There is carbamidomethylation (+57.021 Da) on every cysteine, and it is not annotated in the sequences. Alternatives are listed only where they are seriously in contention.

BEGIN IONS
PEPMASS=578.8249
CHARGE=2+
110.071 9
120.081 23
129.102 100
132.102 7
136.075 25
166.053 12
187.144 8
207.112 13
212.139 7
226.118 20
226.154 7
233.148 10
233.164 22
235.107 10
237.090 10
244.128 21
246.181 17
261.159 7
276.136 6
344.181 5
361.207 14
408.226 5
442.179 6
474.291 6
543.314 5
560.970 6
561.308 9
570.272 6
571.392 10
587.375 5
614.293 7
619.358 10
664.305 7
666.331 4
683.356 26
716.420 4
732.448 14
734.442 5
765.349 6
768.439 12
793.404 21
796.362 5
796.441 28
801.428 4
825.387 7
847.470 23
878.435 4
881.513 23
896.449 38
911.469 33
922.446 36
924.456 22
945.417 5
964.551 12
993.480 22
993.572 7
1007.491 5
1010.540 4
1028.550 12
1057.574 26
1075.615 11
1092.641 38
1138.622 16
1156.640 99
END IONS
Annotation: {"246.181": "y2", "361.207": "y3", "474.291": "y4", "587.375": "y5", "734.442": "y6", "881.513": "y7", "1028.550": "y8", "276.136": "b2", "570.272": "b4", "683.356": "b5", "796.441": "b6", "911.469": "b7", "344.181": "y3-NH3", "964.551": "y8-CH4SO", "1010.540": "y8-H2O", "212.139": "b2-CH4SO", "619.358": "b5-CH4SO", "666.331": "b5-NH3", "847.470": "b7-CH4SO", "1156.640": "precursor", "408.226": "internal FFL", "442.179": "internal M[Oxidation]FF", "120.081": "immonium F"}
Candidates, best first: {"KM[Oxidation]FFLIDKV": "secure, 99%"}
Formula: C56H89N11O13S | Mass error: -0.8 ppm | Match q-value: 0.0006 | Protein: Interferon-induced GTP-binding protein Mx1 (MX1, P20591) | Residues the ladder does not order: K8-V9

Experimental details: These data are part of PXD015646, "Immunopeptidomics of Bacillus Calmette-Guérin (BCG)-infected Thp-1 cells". Experimental condition: organism: Homo sapiens infected with Mycobacterium bovis BCG; strain: THP-1; material: macrophage-like cells (PMA-differentiated); treatment: infection with BCG-GFP; extract: HLA class I-bound peptides (W6/32 immunoprecipitation); fraction: pooled even HPLC fractions. Keep in mind that nobody digested this sample with a protease before measuring it. MS used: Orbitrap Fusion Lumos.